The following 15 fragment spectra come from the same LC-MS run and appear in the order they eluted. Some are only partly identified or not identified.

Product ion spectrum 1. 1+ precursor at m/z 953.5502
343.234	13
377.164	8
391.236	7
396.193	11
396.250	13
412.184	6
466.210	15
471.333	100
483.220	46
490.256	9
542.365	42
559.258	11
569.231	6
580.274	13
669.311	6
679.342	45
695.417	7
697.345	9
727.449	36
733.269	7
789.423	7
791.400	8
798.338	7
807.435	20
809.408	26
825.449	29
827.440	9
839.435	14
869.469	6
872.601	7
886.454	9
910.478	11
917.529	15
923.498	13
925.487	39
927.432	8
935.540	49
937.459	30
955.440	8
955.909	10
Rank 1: PEGQAPVKK
How sure: very likely
Close rivals: PEANAPVKK [long shot]
More than one sequence is compatible with the scan.
Taxon: Homo sapiens; Neutral mass: 952.543 Da
Peak annotations, taking the likeliest candidate:
mz,ion
412.184,b4
471.333,y4
483.220,b5
542.365,y5
580.274,b6
679.342,b7
727.449,y7
789.423,b8-H2O
807.435,b8
935.540,precursor-H2O

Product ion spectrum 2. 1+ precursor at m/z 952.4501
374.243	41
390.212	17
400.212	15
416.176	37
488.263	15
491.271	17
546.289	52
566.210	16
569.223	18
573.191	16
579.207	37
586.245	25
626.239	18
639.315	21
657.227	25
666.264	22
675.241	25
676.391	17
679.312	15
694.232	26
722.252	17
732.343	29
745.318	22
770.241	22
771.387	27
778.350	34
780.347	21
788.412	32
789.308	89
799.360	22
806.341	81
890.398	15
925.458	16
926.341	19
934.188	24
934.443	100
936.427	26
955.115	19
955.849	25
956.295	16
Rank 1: YGGEGDNLK
How sure: very likely
Taxon: Homo sapiens; Neutral mass: 951.443 Da
Peak annotations:
mz,ion
374.243,y3
546.289,y5
579.207,b6
675.241,b7-H2O
732.343,y7
771.387,y8-H2O
778.350,a8
789.308,b8-NH3
806.341,b8
934.443,precursor-H2O

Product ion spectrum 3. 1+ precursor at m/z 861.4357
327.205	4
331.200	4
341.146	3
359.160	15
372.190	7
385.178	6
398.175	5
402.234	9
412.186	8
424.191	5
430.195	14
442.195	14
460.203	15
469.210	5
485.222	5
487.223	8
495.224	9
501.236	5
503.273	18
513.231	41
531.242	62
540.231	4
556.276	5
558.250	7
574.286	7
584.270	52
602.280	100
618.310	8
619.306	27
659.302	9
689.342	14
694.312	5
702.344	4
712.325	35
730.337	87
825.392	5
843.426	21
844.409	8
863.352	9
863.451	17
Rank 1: TAADTAAQI
How sure: near certain
Neutral mass: 860.428 Da
Peak annotations:
mz,ion
331.200,y3
341.146,b4-H2O
359.160,b4
372.190,int. TAAQ
402.234,y4
442.195,b5-H2O
460.203,b5
513.231,b6-H2O
531.242,b6
574.286,a7
584.270,b7-H2O
602.280,b7
618.310,y6
689.342,y7
702.344,a8
712.325,b8-H2O
730.337,b8
843.426,precursor-H2O
844.409,precursor-NH3

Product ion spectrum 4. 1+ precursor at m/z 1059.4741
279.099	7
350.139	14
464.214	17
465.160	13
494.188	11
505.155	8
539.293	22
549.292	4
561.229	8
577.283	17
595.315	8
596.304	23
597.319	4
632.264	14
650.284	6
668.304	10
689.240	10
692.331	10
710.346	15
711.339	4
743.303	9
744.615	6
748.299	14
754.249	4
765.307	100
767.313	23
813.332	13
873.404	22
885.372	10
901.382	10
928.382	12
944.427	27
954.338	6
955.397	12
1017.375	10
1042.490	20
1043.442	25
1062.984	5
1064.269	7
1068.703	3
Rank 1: DAYDGKDYI
How sure: near certain
Taxon: Homo sapiens; Neutral mass: 1058.467 Da
Peak annotations:
mz,ion
279.099,int. YD
350.139,b3
464.214,int. YDGK
465.160,b4
577.283,y5-H2O
595.315,y5
632.264,b6-H2O
650.284,b6
692.331,y6-H2O
710.346,y6
711.339,y6 iso1
748.299,b7-NH3
765.307,b7
873.404,y7
928.382,b8
944.427,y8

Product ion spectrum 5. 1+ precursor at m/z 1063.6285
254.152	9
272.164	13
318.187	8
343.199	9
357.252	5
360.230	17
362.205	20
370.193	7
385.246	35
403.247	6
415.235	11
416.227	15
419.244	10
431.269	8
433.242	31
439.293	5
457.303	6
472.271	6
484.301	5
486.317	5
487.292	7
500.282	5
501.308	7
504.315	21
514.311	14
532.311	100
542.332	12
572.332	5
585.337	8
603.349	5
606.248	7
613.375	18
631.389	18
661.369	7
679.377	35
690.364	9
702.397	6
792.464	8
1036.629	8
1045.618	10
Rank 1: ATVIFVASQK
How sure: near certain
Taxon: Homo sapiens; Neutral mass: 1062.621 Da
Peak annotations:
mz,ion
272.164,b3
318.187,int. FVA
357.252,a4
360.230,int. VIF
362.205,y3
385.246,b4
415.235,y4-H2O
431.269,int. IFVA
433.242,y4
504.315,a5
514.311,b5-H2O
532.311,b5
613.375,b6-H2O
631.389,b6
661.369,y6-H2O
679.377,y6
792.464,y7
1045.618,precursor-H2O

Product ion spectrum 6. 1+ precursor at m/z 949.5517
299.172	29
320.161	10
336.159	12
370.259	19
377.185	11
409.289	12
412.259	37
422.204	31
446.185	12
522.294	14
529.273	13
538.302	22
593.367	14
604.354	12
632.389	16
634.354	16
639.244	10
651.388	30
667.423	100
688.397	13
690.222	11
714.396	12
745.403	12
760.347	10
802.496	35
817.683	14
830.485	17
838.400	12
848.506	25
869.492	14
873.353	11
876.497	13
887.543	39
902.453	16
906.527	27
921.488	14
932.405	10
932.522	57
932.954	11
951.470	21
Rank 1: NALLVRYT
How sure: likely
Close rivals: NALIVRYT [long shot]
I/L variants: identical fragment masses.
Neutral mass: 948.544 Da
Peak annotations, taking the likeliest candidate:
mz,ion
299.172,b3
412.259,b4
538.302,y4
634.354,y5-NH3
651.388,y5
667.423,b6
802.496,a7
830.485,b7
932.522,precursor-NH3

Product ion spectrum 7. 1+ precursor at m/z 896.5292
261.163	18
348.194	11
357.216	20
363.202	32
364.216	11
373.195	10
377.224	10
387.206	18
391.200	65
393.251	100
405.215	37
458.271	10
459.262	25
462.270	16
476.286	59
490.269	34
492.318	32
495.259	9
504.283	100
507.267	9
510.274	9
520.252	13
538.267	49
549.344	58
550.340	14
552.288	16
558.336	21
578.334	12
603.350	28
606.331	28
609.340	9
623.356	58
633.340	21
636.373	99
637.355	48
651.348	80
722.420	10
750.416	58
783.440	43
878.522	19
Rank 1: IFSGVFVK
How sure: near certain
Taxon: Homo sapiens; Neutral mass: 895.522 Da
Peak annotations:
mz,ion
261.163,b2
348.194,b3
377.224,a4
387.206,b4-H2O
391.200,int. FSGV
393.251,y3
405.215,b4
476.286,a5
492.318,y4
504.283,b5
549.344,y5
550.340,y5 iso1
623.356,a6
633.340,b6-H2O
636.373,y6
651.348,b6
722.420,a7
750.416,b7
783.440,y7
878.522,precursor-H2O

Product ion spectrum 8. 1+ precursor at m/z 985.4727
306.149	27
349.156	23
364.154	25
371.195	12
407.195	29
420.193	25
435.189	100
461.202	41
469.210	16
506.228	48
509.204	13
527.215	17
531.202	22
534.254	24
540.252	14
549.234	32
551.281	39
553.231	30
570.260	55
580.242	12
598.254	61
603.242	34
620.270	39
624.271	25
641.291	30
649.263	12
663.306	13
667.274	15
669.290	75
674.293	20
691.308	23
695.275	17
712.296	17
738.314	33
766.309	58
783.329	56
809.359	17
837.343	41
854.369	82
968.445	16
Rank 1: YAAEYANAL
How sure: near certain
Taxon: Homo sapiens; Neutral mass: 984.465 Da
Peak annotations:
mz,ion
306.149,b3
349.156,int. YAN
364.154,int. AEY
371.195,y4-NH3
407.195,a4
420.193,int. YANA
435.189,b4
534.254,y5-NH3
551.281,y5
570.260,a5
580.242,b5-H2O
598.254,b5
641.291,a6
663.306,y6-NH3
669.290,b6
766.309,b7-NH3
783.329,b7
837.343,b8-NH3
854.369,b8
968.445,precursor-NH3

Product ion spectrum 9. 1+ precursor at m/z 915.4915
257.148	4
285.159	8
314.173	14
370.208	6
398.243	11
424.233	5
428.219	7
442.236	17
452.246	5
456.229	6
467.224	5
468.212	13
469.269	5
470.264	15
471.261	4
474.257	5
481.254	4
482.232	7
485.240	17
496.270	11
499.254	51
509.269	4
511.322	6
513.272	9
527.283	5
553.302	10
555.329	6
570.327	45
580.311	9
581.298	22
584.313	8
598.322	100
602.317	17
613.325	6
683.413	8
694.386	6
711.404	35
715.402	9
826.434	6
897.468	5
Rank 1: AEIQGVIDA
How sure: near certain
Neutral mass: 914.484 Da
Peak annotations:
mz,ion
285.159,int. QGV
314.173,b3
398.243,int. IQGV
428.219,int. EIQG
442.236,b4
471.261,a5
474.257,y5
482.232,b5-NH3
499.254,b5
570.327,a6
580.311,b6-H2O
581.298,b6-NH3
584.313,y6-H2O
598.322,b6
602.317,y6
683.413,a7
694.386,b7-NH3
711.404,b7
715.402,y7
826.434,b8
897.468,precursor-H2O

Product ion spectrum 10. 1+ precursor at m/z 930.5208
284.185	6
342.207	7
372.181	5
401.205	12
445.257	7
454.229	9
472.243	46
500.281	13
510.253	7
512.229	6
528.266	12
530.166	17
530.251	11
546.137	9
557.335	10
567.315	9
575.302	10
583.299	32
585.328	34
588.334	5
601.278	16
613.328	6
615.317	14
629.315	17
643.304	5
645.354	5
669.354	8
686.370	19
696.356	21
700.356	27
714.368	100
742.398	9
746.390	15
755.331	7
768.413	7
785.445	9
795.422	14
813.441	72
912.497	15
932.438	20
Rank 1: ALTGELEVV
How sure: near certain
Taxon: Homo sapiens; Neutral mass: 929.514 Da
Peak annotations:
mz,ion
342.207,int. LEV
372.181,int. ELE
401.205,int. LTGE
454.229,b5-H2O
472.243,b5
557.335,a6
567.315,b6-H2O
585.328,b6
588.334,y5
645.354,y6
686.370,a7
696.356,b7-H2O
714.368,b7
746.390,y7
785.445,a8
795.422,b8-H2O
813.441,b8
912.497,precursor-H2O

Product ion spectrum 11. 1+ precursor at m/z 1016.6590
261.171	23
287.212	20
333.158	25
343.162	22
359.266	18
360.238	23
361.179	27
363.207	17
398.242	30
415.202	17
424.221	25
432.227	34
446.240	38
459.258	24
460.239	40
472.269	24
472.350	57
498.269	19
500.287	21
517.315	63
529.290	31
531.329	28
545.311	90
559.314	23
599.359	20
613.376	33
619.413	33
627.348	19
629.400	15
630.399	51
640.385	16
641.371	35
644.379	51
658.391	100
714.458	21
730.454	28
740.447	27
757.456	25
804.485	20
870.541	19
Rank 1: VLGQFLVLK
How sure: near certain
Taxon: Homo sapiens; Neutral mass: 1015.652 Da
Peak annotations:
mz,ion
333.158,int. GQF
359.266,y3
398.242,b4
446.240,int. LGQF
472.350,y4
517.315,a5
545.311,b5
619.413,y5
630.399,a6
640.385,b6-H2O
641.371,b6-NH3
658.391,b6
730.454,y6-NH3
740.447,b7-NH3
757.456,b7
804.485,y7
870.541,b8

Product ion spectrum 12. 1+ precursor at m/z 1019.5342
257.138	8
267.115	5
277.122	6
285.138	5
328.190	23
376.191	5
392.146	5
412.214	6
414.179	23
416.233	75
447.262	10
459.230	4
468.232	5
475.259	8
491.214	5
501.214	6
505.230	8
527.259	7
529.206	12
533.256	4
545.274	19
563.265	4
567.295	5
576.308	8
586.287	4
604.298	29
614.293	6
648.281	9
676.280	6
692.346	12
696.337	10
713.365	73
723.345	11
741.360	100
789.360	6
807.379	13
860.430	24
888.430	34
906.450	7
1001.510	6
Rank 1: VLDFEHFL
How sure: near certain
Taxon: Homo sapiens; Neutral mass: 1018.527 Da
Peak annotations:
mz,ion
257.138,int. HF-CO
267.115,int. EH
277.122,int. FE
285.138,int. HF
328.190,b3
376.191,int. LDF
392.146,int. DFE
414.179,int. FEH
416.233,y3
447.262,a4
475.259,b4
505.230,int. LDFE
527.259,y4-H2O
529.206,int. DFEH
545.274,y4
576.308,a5
586.287,b5-H2O
604.298,b5
692.346,y5
713.365,a6
723.345,b6-H2O
741.360,b6
789.360,y6-H2O
807.379,y6
860.430,a7
888.430,b7
1001.510,precursor-H2O

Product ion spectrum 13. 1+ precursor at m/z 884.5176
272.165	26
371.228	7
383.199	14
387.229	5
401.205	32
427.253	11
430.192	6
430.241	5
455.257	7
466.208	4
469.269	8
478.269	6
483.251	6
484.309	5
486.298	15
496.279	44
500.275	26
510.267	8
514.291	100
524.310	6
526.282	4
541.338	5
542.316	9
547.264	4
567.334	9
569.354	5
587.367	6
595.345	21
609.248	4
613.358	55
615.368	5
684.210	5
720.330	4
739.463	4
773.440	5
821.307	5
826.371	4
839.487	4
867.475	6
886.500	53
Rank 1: SLAELVPGV
How sure: very likely
Taxon: Homo sapiens; Neutral mass: 883.510 Da
Peak annotations:
mz,ion
272.165,b3
371.228,y4
383.199,b4-H2O
401.205,b4
427.253,int. LAEL
484.309,y5
486.298,a5
496.279,b5-H2O
514.291,b5
595.345,b6-H2O
613.358,b6
867.475,precursor-NH3

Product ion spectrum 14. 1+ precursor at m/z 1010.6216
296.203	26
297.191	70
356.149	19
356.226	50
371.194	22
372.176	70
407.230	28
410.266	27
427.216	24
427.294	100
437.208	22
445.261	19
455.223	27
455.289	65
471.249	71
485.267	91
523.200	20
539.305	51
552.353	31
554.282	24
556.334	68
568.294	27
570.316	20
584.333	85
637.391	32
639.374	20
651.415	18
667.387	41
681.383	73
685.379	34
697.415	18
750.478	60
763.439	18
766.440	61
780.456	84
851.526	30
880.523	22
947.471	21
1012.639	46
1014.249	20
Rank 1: VLLEEPVVL
How sure: very likely
Taxon: Homo sapiens; Neutral mass: 1009.614 Da
Peak annotations:
mz,ion
296.203,int. PVV
356.149,int. EEP
356.226,int. LLE
372.176,int. LEE
427.294,y4
455.223,int. EEPV
455.289,b4
485.267,int. LLEE
556.334,y5
584.333,b5
681.383,b6
685.379,y6
780.456,b7

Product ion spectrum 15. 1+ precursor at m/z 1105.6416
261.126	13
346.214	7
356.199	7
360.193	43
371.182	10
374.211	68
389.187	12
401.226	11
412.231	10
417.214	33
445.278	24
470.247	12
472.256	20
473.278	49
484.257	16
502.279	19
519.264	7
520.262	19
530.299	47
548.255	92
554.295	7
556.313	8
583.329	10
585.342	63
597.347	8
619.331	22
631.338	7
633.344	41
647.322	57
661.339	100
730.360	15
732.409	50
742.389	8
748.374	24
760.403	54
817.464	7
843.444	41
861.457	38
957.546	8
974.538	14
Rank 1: LPYVGMVTII
How sure: near certain
Taxon: Homo sapiens; Neutral mass: 1104.634 Da
Peak annotations:
mz,ion
261.126,int. PY
346.214,a3
360.193,int. PYV
374.211,b3
389.187,int. GMVT
417.214,int. PYVG
445.278,a4
473.278,b4
530.299,b5
548.255,int. PYVGM
633.344,a6
647.322,int. PYVGMV
661.339,b6
732.409,a7
742.389,b7-H2O
760.403,b7
843.444,b8-H2O
861.457,b8
974.538,b9

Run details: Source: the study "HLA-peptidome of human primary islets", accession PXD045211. The sample comes from Homo sapiens. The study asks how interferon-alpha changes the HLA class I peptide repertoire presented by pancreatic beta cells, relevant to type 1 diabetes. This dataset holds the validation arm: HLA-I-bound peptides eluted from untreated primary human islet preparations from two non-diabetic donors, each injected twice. The sample: material: pancreatic islets; clinical group: non-diabetic donor; treatment: none (untreated); extract: HLA class I-bound peptides (W6/32 immunoprecipitation). Digestion protocol: none (no protease). Instrument of acquisition: timsTOF SCP.